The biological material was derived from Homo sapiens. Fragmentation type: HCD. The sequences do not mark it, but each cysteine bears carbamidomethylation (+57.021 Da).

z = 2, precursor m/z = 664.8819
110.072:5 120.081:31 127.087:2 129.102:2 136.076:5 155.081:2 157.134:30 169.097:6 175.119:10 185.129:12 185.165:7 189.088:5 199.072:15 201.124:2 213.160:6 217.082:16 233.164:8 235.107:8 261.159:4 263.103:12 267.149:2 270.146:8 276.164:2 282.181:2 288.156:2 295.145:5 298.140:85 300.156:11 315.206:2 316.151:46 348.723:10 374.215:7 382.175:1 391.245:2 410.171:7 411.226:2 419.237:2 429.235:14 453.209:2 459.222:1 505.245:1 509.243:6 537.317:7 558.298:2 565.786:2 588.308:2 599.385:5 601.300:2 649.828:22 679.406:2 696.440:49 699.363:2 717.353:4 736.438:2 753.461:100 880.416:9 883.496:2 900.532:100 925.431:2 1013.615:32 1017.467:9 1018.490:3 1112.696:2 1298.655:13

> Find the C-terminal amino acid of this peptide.
The residue is arginine (R).

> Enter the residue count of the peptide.
Number of residues: 12.

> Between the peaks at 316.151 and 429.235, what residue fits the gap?
gap=113.084; residue=leucine or isoleucine (L/I); residue mass=113.084

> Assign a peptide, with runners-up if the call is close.
#1 DTVLFGPPLLTR	99%

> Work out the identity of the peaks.
y1 (175.119), y2 (276.164), y5 (599.385), y6 (696.440), y6^2+ (348.723), y7 (753.461), y8 (900.532), y9 (1013.615), b2 (217.082), b3 (316.151), b4 (429.235), y7-17 (736.438), y8-17 (883.496), b2-18 (199.072), b3-18 (298.140), b4-18 (411.226), b5-18 (558.298), a2 (189.088), a3 (288.156), int. GP-28 (127.087), int. GP (155.081), int. VL-28 (185.165), int. TV (201.124), int. VL (213.160), int. LF-28 (233.164), int. LF (261.159), imm. F (120.081)

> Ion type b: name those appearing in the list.
b2, b3 and b4.

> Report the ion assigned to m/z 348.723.
That peak, m/z 348.723, is y6^2+: the last 6 residues (PPLLTR), charge 2+.

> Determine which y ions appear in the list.
y1, y2, y5, y6, y7, y8 and y9.